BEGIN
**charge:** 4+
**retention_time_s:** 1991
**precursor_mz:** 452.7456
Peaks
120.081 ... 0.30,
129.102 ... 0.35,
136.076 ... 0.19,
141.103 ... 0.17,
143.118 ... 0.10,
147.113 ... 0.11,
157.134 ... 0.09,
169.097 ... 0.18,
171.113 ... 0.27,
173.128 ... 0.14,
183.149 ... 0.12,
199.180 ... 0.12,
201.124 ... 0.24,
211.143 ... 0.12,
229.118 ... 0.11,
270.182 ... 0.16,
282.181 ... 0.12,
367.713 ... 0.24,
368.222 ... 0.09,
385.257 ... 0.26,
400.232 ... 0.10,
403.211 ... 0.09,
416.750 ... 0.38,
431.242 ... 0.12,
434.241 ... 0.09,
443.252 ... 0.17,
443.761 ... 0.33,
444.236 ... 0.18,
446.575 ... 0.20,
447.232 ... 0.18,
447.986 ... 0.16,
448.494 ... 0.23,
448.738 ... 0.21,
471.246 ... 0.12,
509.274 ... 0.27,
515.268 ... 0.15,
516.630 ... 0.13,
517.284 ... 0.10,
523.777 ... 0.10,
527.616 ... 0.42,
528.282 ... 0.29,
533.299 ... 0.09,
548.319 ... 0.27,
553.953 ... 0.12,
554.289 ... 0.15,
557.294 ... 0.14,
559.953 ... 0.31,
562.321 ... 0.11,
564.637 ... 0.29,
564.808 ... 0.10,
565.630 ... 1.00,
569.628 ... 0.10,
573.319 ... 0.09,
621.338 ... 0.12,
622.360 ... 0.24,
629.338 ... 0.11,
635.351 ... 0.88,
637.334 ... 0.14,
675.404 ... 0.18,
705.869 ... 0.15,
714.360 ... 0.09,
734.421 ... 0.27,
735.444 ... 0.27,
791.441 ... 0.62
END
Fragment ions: 714.360 is y6, 523.777 is y9^2 +FGK, 573.319 is y10^2 +V, 637.334 is y12^2 +GA, 705.869 is y13^2 +H, 527.616 is y15^3 +GI, 565.630 is y16^3 +N, 515.268 is y9-NH3^2, 517.284 is b5-H2O, 448.494 is p-NH3^4, 120.081 is immonium F, 136.076 is immonium Y
Suggested sequence: INGIHGAVFGKGTYFAR
Estimated confidence: probable
Mods: none; Backbone bonds with an ion: 7 of 16; Precursor neutral mass: 1806.953 Da

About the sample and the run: Conditions of this sample: run type: standard. Precursor fragmentation: HCD. These are synthetic peptides, not a digest.